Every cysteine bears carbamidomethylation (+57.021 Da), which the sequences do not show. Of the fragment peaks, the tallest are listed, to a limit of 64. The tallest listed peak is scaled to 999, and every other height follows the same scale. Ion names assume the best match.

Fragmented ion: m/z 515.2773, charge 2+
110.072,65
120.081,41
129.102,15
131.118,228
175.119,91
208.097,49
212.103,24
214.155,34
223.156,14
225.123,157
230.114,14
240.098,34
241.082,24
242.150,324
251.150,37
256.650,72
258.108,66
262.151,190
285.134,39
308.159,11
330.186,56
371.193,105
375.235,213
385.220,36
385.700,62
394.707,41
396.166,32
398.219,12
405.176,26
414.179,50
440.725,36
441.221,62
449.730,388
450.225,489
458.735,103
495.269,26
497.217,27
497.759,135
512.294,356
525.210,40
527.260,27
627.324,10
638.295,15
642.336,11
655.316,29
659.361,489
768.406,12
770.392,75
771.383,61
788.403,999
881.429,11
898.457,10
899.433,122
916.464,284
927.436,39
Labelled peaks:
  110.072 Imm-H
  120.081 Imm-F
  175.119 y1
  214.155 a2
  223.156 internal-HL-CO
  225.123 b2-NH3
  230.114 internal-QE-CO
  240.098 internal-QE-H2O
  242.150 b2
  251.150 internal-HL
  256.650 y4²⁺
  258.108 internal-QE
  262.151 y2
  285.134 internal-FH
  330.186 y5²⁺
  371.193 b3
  375.235 y3
  385.700 y6-H2O²⁺
  394.707 y6²⁺
  396.166 internal-EFH-H2O
  398.219 internal-FHL
  405.176 internal-QEF
  414.179 internal-EFH
  449.730 y7-H2O²⁺
  450.225 y7-NH3²⁺
  458.735 y7²⁺
  495.269 y4-NH3
  512.294 y4
  527.260 internal-EFHL
  627.324 a5
  638.295 b5-NH3
  642.336 y5-NH3
  655.316 b5
  659.361 y5
  768.406 b6
  770.392 y6-H2O
  771.383 y6-NH3
  788.403 y6
  898.457 y7-H2O
  899.433 y7-NH3
  916.464 y7
Likeliest peptide: IQEFHLSR
Conf.: 99%
Also possible: none in contention
Formula: C46H72N14O13; Monoisotopic mass: 1028.5403 Da; Precursor error: -0.3 ppm; Explained intensity: 88%; Protein match: Flap endonuclease 1 (FEN1, P39748); Protein positions: 204-211; Taxon: Homo sapiens; Precursor neutral mass: 1028.540 Da

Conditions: Sample origin: Homo sapiens. The data were collected using HCD fragmentation.